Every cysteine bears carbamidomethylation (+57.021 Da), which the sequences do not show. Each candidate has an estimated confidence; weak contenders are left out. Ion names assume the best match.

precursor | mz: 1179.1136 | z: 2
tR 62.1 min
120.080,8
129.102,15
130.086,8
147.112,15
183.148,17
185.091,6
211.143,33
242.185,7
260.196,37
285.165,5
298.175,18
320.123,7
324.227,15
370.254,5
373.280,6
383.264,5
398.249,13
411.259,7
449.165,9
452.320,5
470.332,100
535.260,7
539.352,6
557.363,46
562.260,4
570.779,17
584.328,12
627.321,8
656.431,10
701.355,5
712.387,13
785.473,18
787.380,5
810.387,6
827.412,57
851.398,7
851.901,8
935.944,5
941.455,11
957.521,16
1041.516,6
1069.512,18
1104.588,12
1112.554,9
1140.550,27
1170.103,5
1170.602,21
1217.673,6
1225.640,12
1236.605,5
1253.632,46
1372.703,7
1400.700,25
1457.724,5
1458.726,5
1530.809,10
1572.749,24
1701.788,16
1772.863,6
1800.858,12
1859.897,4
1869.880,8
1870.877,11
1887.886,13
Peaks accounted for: y1 = 147.112, y2 = 260.196, y3 = 373.280, y4 = 470.332, y5 = 557.363, y6 = 656.431, y7 = 785.473, y9 = 957.521, y10 = 1104.588, y11 = 1217.673, y14 = 1530.809, b2 = 285.165, b3 = 398.249, b4 = 584.328, b5 = 712.387, b6 = 827.412, b7 = 941.455, b8 = 1069.512, b9 = 1140.550, b10 = 1253.632, b10(2+) = 627.321, b11 = 1400.700, b12 = 1457.724, b13 = 1572.749, b14 = 1701.788, b14(2+) = 851.398, b15 = 1800.858, b16 = 1887.886, y1-18 = 129.102, y1-17 = 130.086, y2-18 = 242.185, y4-18 = 452.320, y5-18 = 539.352, b6-17 = 810.387, b10-17 = 1236.605, b16-18 = 1869.880, b16-17 = 1870.877, b16-17(2+) = 935.944, a3 = 370.254, a8 = 1041.516, a9 = 1112.554, a10 = 1225.640, a11 = 1372.703, a15 = 1772.863, a16 = 1859.897, precursor-18(2+) = 1170.103, precursor-17(2+) = 1170.602, int. PL-28 = 183.148, int. SP = 185.091, int. PL = 211.143, int. SPL = 298.175, int. FGD = 320.123, int. PLL = 324.227, int. SPLL = 411.259, int. FGDE = 449.165, immonium F = 120.080, b14(2+) iso1 = 851.901, b12 iso1 = 1458.726
Peptide: RQIWQDNQALFGDEVSPLLK 99%
Chemical formula: C106H165N29O32
Explained intensity: 95%
Bonds covered: 18 of 19
Taxon: Homo sapiens
Observed mass: 2356.213 Da

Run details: The sample comes from Homo sapiens. Conditions of this sample: strain: HEK293; material: cells; extract: total proteome; method: SILAC labelling; fraction: 02. Protein digestion was performed with trypsin. Fragmentation = HCD.